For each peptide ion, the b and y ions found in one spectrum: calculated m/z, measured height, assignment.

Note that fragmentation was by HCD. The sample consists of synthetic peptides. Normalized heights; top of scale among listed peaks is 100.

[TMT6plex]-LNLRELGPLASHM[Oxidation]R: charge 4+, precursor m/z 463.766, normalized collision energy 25
- [175.119,1.7] <y1>
- [230.110,5.1] <y3++>
- [273.626,10.2] <y4++>
- [309.145,6.8] <y5++>
- [322.154,3.4] <y2>
- [428.266,1.7] <b5++>
- [459.213,5.1] <y3>
- [484.808,1.7] <b6++>
- [510.970,1.7] <b12+++>
- [513.319,100.0] <b7++>
- [546.245,18.6] <y4>
- [561.845,3.4] <b8++>
- [617.282,15.3] <y5>
- [618.387,42.4] <b9++>
- [653.906,23.7] <b10++>
- [697.422,8.5] <b11++>
- [730.366,1.7] <y6>

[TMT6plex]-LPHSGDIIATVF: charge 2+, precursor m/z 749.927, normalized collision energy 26
- [265.155,7.4] <y2>
- [343.254,7.4] <b1>
- [418.727,29.6] <b6++>
- [475.269,74.1] <b7++>
- [531.811,77.8] <b8++>
- [567.329,100.0] <b9++>
- [577.366,7.4] <b3>
- [617.853,70.4] <b10++>
- [667.388,11.1] <b11++>
- [836.446,7.4] <b6>
- [949.530,14.8] <b7>
- [1062.615,18.5] <b8>
- [1133.652,14.8] <b9>
- [1234.699,7.4] <b10>

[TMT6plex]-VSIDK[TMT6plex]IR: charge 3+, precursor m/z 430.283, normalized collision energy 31
- [175.119,53.1] <y1>
- [288.203,2.0] <y2>
- [323.234,100.0] <y3++>
- [329.239,10.2] <b1>
- [380.748,4.1] <y4++>
- [416.271,21.4] <b2>
- [437.290,2.0] <y5++>
- [480.806,18.4] <y6++>
- [501.323,78.6] <b5++>
- [529.355,8.2] <b3>
- [557.865,47.9] <b6++>
- [644.382,51.0] <b4>
- [760.488,1.0] <y4>
- [960.604,4.1] <y6>

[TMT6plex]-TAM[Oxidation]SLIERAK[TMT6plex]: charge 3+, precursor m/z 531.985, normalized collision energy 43
- [302.211,57.0] <y3++>
- [331.218,43.0] <b1>
- [366.732,9.0] <y4++>
- [376.276,68.0] <y1>
- [402.255,37.0] <b2>
- [423.274,5.0] <y5++>
- [447.313,100.0] <y2>
- [479.816,83.0] <y6++>
- [523.332,46.0] <y7++>
- [549.290,15.0] <b3>
- [574.321,4.0] <b8++>
- [603.414,5.0] <y3>
- [632.368,3.0] <y9++>
- [636.322,27.0] <b4>
- [732.457,5.0] <y4>
- [749.406,11.0] <b5>
- [845.541,4.0] <y5>
- [958.625,3.0] <y6>